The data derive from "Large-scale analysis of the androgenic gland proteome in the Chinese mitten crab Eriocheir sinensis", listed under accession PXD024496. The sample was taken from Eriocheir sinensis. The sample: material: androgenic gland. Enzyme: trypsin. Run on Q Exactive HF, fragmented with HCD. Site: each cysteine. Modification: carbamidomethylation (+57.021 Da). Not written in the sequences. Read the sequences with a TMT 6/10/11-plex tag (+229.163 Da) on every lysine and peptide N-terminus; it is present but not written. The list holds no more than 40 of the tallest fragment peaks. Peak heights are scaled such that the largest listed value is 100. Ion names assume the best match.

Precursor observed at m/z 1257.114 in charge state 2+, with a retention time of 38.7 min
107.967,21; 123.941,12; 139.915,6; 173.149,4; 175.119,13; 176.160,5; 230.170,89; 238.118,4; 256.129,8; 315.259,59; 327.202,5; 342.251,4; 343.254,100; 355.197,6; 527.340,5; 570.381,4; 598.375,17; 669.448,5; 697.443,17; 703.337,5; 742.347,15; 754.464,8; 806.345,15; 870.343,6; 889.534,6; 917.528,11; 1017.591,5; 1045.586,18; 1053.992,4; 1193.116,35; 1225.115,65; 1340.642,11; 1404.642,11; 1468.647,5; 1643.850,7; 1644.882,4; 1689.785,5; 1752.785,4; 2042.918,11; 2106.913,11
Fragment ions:
  175.119 y_1
  230.170 intact tag
  238.118 PSA-H2O internal
  256.129 PSA internal
  315.259 a_1
  343.254 b_1
  355.197 PSAV internal
  527.340 b_3
  570.381 a_4
  598.375 b_4
  669.448 a_5
  697.443 b_5
  754.464 b_6
  806.345 y_7-CH4SO
  870.343 y_7
  889.534 a_7
  917.528 b_7
  1017.591 a_8
  1045.586 b_8
  1225.115 precursor-CH4SO(2+)
  1404.642 y_13-CH4SO
  1468.647 y_13
  1752.785 y_16-CH4SO
Hits: {"IPSAVGYQPTLATDM[+15.9949]GSM[+15.9949]QER": "very likely"}
Mods: oxidation on M15 and oxidation on M18
Chemical formula: C103[13C]4H174N27[15N]O37S2
Calculated monoisotopic mass: 2512.2141 Da
Backbone bonds with an ion: 9 of 20
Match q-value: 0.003
Precursor neutral mass: 2512.213 Da
Order not fixed by the main ion series: P2-S3, P9-D14, M15-E20